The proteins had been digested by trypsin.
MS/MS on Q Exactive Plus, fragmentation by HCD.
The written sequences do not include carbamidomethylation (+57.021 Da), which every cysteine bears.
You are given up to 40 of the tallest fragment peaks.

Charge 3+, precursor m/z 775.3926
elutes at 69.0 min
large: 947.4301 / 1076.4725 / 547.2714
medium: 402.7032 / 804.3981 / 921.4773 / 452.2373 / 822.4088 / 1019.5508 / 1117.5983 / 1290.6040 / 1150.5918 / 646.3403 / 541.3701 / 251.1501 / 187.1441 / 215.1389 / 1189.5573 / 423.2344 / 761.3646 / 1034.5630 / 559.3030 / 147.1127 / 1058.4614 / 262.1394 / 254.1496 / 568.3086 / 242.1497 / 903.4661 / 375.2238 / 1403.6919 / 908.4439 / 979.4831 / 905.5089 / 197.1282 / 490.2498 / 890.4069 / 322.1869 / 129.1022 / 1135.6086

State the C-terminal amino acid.
Lysine (K)

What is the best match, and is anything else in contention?
IHATPSQSVLTLEGEDVGDLDK
Estimated probability: 0.99
Other candidates: none

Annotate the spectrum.
y9: 947.4301
y10: 1076.4725
y5: 547.2714
b8-H2O 2+: 402.7032
b8-H2O: 804.3981
b9: 921.4773
b9-H2O 2+: 452.2373
b8: 822.4088
b11-H2O: 1117.5983
y12: 1290.6040
y6: 646.3403
b2: 251.1501
LT-CO internal: 187.1441
LT internal: 215.1389
y11: 1189.5573
b4: 423.2344
y7: 761.3646
b10: 1034.5630
b11-H2O 2+: 559.3030
y1: 147.1127
y10-H2O: 1058.4614
y2: 262.1394
b11 2+: 568.3086
b9-H2O: 903.4661
y3: 375.2238
y13: 1403.6919
LT-H2O internal: 197.1282
y4: 490.2498
y8: 890.4069
b3: 322.1869
y1-H2O: 129.1022
b11: 1135.6086

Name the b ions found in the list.
b2, b3, b4, b8, b9, b10 and b11.

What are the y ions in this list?
y1, y2, y3, y4, y5, y6, y7, y8, y9, y10, y11, y12 and y13.